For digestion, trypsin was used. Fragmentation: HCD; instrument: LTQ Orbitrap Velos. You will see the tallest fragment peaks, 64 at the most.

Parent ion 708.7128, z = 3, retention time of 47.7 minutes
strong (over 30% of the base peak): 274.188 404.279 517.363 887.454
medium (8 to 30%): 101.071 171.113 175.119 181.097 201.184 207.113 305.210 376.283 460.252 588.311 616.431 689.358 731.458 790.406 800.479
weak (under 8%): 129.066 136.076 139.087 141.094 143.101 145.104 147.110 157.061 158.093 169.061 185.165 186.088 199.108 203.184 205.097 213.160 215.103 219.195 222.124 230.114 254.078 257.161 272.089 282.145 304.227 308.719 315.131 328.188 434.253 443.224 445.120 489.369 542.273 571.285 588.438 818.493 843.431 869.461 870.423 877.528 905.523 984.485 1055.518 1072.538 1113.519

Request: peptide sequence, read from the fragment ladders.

The precursor appears at m/z 708.7128 with charge 3+; its neutral mass is 2123.117 Da.

Beginning at water plus a proton (19.018), read the y ions from the C-terminus:
y1 175.119: +156.101 = R
y2 274.188: +99.069 = V
y? 460.252: +186.064 = a gap (could be W, or A + D, or E + G, in either order)
y? 588.311: +128.059 = Q
y? 689.358: +101.047 = T
y? 790.406: +101.048 = T
y? 887.454: +97.048 = P
y? 1072.538: +185.084 = a gap (could be A + N, or G + Q, in either order)
Going from the last y ion to the whole peptide (MH+): 1051.59 = an unassigned stretch

Start at 1.007 (a proton) and follow the b series from the N-terminus:
b1 404.279: +403.272 = V with the terminal +304.21
b2 517.363: +113.084 = L/I
b3 616.431: +99.068 = V
b4 731.458: +115.027 = D
b5 818.493: +87.035 = S
b6 905.523: +87.030 = S

b 905.523 plus y 1072.538 differs from the neutral mass plus two protons by 147.07 = F

Combined: (+304.21)-VLVDSSF[185.084 Da]PTTQ[186.064 Da]VR. These steps give only the mass of each gap. Any L could be I.

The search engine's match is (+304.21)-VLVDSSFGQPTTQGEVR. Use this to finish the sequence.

185.084: GQ, 185.080 by calculation
186.064: GE, 186.064 by calculation
The peptide's calculated mass is 2123.117 Da.

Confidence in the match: confident, 99%
Matched peaks: 404.28 -> b(1) | 517.36 -> b(2) | 887.45 -> y(8) | 274.19 -> y(2) | 731.46 -> b(4) | 175.12 -> y(1) | 616.43 -> b(3) | 689.36 -> y(6) | 790.41 -> y(7) | 460.25 -> y(4) | 305.21 -> cleaved tag | 376.28 -> a(1) | 171.11 -> int PT-CO | 588.31 -> y(5) | 800.48 -> b(5)-H2O | 101.07 -> immonium Q | 181.10 -> int PT-H2O | 489.37 -> a(2) | 905.52 -> b(6) | 818.49 -> b(5) | 205.10 -> int FG | 186.09 -> int GQ | 571.29 -> y(5)-NH3 | 158.09 -> y(1)-NH3 | 199.11 -> int PT | 257.16 -> y(2)-NH3 | 870.42 -> y(8)-NH3 | 328.19 -> int LVD | 215.10 -> int VD | 1072.54 -> y(10) | 588.44 -> a(3) | 1055.52 -> y(10)-NH3 | 230.11 -> int TQ | 315.13 -> int QGE | 443.22 -> y(4)-NH3 | 877.53 -> a(6) | 185.17 -> int LV-CO | 213.16 -> int LV